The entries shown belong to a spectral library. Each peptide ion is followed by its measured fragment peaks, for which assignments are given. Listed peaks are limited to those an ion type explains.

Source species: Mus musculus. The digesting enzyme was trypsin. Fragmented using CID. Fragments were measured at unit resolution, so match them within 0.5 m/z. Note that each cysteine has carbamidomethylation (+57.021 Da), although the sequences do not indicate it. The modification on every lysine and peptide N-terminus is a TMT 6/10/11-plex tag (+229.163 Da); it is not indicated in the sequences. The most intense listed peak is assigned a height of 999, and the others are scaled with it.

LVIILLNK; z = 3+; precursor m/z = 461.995
'245.8': 27 (y2++), '302.2': 115 (y3++), '334.8': 26 (b4++), '343.3': 29 (b1), '358.8': 82 (y4++), '376.3': 132 (y1), '391.4': 455 (b5++), '447.9': 999 (b6++),
'456.2': 260 (prec-H2O+++), '473.1': 89 (y2-NH3), '474.1': 14 (y2-NH3 13C), '490.2': 520 (y2), '491.3': 75 (y2 13C), '504.9': 73 (b7++), '586.2': 47 (y3-NH3), '603.3': 83 (y3),
'604.2': 22 (y3 13C), '668.3': 102 (b4), '669.3': 34 (b4 13C), '781.4': 199 (b5), '782.4': 60 (b5 13C)
P(correct): 0.98

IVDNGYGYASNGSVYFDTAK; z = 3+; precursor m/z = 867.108
'376.3': 337 (y1), '377.2': 34 (y1 13C), '442.2': 23 (b2), '447.3': 174 (y2), '487.2': 28 (y6++), '548.2': 89 (y3), '635.2': 26 (b10++), '645.3': 69 (y4-H2O),
'663.3': 235 (y4), '692.2': 27 (b11++), '709.4': 62 (y11++), '720.9': 330 (b12++), '744.7': 49 (y12++), '755.5': 214 (b13-H2O++), '764.5': 137 (b13++), '804.9': 999 (b14-H2O++),
'810.4': 282 (y5), '811.4': 49 (y5 13C), '814.1': 159 (b14++), '855.3': 352 (y14++), '886.6': 107 (b15-H2O++), '891.3': 112 (b6), '895.8': 176 (b15++), '948.4': 44 (b7),
'955.4': 130 (y6-H2O), '960.0': 39 (b16-H2O++), '969.0': 228 (b16++), '973.6': 731 (y6), '1026.5': 37 (b17++), '1068.0': 83 (b18-H2O++), '1072.5': 74 (y7), '1077.1': 414 (b18++),
'1103.7': 861 (b19-H2O++), '1111.4': 107 (b8), '1112.7': 300 (b19++), '1182.5': 140 (b9), '1183.5': 83 (b9 13C), '1216.5': 27 (y9), '1269.6': 38 (b10), '1383.5': 37 (b11),
'1626.6': 64 (b14)
P(correct): 0.99

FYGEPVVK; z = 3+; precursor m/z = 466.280
'238.2': 95 (y2++), '336.3': 999 (y4++), '363.7': 34 (b4++), '376.2': 462 (y1), '412.2': 860 (b5++), '457.4': 162 (y2-H2O), '460.1': 117 (prec-H2O+++), '475.3': 652 (y2),
'476.2': 103 (y2 13C), '511.3': 683 (b7++ or y7++), '574.2': 47 (y3), '726.1': 470 (b4), '727.2': 153 (b4 13C), '922.2': 57 (b6), '923.2': 30 (b6 13C)
P(correct): 0.99

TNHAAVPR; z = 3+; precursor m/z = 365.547
'291.9': 999 (b3++), '327.4': 896 (b4++), '412.2': 263 (b6++), '442.2': 988 (y4), '443.3': 108 (y4 13C), '445.1': 208 (b2), '513.2': 400 (y5), '514.2': 56 (y5 13C),
'565.2': 89 (b3-NH3), '582.1': 81 (b3)
P(correct): 0.95

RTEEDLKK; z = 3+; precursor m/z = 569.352
'376.1': 101 (y1), '423.8': 999 (y3++), '430.7': 123 (b5++), '537.2': 303 (y5-H2O++ or y5-NH3++), '545.9': 198 (y5++), '563.5': 815 (prec-H2O+++), '610.6': 79 (y6++), '860.3': 381 (b5)
P(correct): 0.95

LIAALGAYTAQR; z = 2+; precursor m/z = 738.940
'343.2': 420 (b1), '428.2': 192 (a2), '456.2': 426 (b2), '527.2': 338 (b3), '598.1': 369 (b4), '709.3': 129 (y6), '711.2': 418 (b5), '730.1': 999 (prec-H2O++),
'766.3': 724 (y7), '839.4': 138 (b7), '879.4': 419 (y8), '950.3': 281 (y9), '1002.3': 129 (b8), '1021.2': 510 (y10), '1022.2': 126 (y10 13C), '1134.4': 562 (y11),
'1135.3': 99 (y11 13C)
P(correct): 0.99